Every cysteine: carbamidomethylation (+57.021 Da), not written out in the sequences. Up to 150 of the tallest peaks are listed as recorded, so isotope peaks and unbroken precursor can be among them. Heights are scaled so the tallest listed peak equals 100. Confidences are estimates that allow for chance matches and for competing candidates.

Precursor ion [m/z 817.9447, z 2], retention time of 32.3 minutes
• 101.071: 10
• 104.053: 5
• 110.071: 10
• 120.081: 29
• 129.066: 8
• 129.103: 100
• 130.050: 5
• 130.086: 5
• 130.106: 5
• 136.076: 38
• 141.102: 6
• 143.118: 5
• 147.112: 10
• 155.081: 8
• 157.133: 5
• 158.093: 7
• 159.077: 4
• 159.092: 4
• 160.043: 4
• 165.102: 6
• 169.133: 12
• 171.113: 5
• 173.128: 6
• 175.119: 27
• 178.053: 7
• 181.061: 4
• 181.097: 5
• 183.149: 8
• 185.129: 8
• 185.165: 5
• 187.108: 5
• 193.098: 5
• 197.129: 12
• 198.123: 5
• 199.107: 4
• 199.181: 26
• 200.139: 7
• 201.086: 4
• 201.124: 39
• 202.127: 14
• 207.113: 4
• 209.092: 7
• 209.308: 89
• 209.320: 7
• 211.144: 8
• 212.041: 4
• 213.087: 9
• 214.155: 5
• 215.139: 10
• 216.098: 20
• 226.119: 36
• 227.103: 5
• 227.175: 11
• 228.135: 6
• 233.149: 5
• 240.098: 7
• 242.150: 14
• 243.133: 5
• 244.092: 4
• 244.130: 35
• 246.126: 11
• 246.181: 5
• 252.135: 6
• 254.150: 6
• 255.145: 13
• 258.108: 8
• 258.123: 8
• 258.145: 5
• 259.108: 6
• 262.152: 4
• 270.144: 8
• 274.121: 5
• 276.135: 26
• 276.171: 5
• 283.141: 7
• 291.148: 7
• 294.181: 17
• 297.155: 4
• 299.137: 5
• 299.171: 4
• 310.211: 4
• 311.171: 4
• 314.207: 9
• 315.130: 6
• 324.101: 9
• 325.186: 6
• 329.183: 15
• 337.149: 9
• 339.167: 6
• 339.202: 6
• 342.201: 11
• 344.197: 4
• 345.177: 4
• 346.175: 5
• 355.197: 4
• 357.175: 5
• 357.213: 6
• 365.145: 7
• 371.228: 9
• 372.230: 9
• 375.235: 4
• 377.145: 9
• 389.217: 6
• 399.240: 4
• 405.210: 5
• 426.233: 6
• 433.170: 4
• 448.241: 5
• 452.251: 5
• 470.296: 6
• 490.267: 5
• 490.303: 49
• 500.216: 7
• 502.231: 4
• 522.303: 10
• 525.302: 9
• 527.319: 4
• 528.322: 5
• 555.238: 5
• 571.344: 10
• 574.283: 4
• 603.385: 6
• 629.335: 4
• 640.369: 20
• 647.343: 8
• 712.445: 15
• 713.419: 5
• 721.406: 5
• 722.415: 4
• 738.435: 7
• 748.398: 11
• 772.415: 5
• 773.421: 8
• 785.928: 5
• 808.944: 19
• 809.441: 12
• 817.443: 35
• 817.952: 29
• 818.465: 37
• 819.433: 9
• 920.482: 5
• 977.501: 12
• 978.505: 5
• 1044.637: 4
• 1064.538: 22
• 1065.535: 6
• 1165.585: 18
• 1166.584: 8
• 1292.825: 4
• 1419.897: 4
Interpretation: ILDKTSGTAPEFLSR (confidence 99%)
Chemical formula: C72H119N19O24; Calculated monoisotopic mass: 1633.8675 Da; Precursor mass error: +4.5 ppm; Observed mass: 1633.875 Da; Stretches of unproven order: T8-A9, P10-E11
Peak assignments:
- immonium F, 120.081
- y1, 175.119
- a2, 199.181
- y10, 1064.538
- b6-H2O, 640.369
- y11, 1165.585
- y9, 977.501
- y6, 748.398
- b2, 227.175
- b3, 342.201
- b5, 571.344
- y4, 522.303
- a3, 314.207
- y12(2+), 647.343
- y11+i, 1166.584
- TAP internal, 270.144
- y1-NH3, 158.093
- TAP-H2O internal, 252.135
- y10+i, 1065.535
- b4, 470.296
- LDK internal, 357.213
- y9+i, 978.505
- y8, 920.482
- DKT internal, 345.177
- y3, 375.235
- y2, 262.152
- PEFLS internal, 574.283

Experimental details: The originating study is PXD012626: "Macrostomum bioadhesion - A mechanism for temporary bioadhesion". The origin of the sample is Macrostomum lignano. Sample conditions: strain: DV1. The proteins had been digested by trypsin. Fragmentation was carried out by HCD, with Q Exactive as the instrument.